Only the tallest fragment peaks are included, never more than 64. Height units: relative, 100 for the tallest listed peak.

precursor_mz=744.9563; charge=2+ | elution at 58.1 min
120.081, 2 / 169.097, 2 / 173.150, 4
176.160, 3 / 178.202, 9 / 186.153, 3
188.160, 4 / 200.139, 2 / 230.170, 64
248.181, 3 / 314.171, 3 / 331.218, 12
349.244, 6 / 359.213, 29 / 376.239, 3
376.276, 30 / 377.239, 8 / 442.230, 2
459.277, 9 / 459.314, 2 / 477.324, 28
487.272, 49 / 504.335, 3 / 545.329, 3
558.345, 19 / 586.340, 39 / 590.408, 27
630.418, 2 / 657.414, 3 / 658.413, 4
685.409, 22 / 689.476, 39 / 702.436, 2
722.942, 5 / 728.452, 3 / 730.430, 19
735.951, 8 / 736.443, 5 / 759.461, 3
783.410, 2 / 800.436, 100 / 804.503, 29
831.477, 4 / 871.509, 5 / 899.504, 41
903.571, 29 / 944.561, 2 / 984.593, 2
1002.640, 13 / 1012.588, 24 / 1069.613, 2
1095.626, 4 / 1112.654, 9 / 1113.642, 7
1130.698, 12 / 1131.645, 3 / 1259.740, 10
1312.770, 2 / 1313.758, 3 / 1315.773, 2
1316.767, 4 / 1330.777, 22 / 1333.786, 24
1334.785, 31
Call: (+229.16)-EQVVDVLTK(+229.16) (0.99)
Modified residues: a TMT 6/10/11-plex tag on the N-terminus and a TMT 6/10/11-plex tag on K9
Monoisotopic mass: 1487.8965 Da
Explained intensity: 76%
Bonds covered: 8 of 8
Protein match: NAD-capped RNA hydrolase NUDT12 (Nudt12, Q9DCN1)
Fragment matches: 230.170 is cleaved tag, 314.171 is VVD internal, 331.218 is a1, 359.213 is b1, 376.276 is y1, 442.230 is QVVD internal, 459.277 is a2, 459.314 is y2-H2O, 477.324 is y2, 487.272 is b2, 558.345 is a3, 586.340 is b3, 590.408 is y3, 657.414 is a4, 685.409 is b4, 689.476 is y4, 735.951 is precursor-H2O^2, 736.443 is precursor-NH3^2, 783.410 is b5-NH3, 800.436 is b5, 804.503 is y5, 871.509 is a6, 899.504 is b6, 903.571 is y6, 984.593 is a7, 1002.640 is y7, 1012.588 is b7, 1095.626 is b8-H2O, 1113.642 is b8, 1130.698 is y8
Looks chimeric with: (+229.16)-FPALTPEQK(+229.16)/2 at m/z 744.94, with 504.335 is y2, 545.329 is b3, 658.413 is b4, 730.430 is y4, 759.461 is b5, 831.477 is y5, 944.561 is y6, 1112.654 is y8

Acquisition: organism=Mus musculus. Sample conditions: run type: fraction series; material: liver; genotype: Hlcs floxed; time: 24 h fasted; tmt mix: eGFP-injected control and iCre-injected Hlcs liver knockout; fraction: 3. Protein digestion was performed with trypsin. How were the spectra acquired? On Orbitrap Fusion Lumos, using HCD.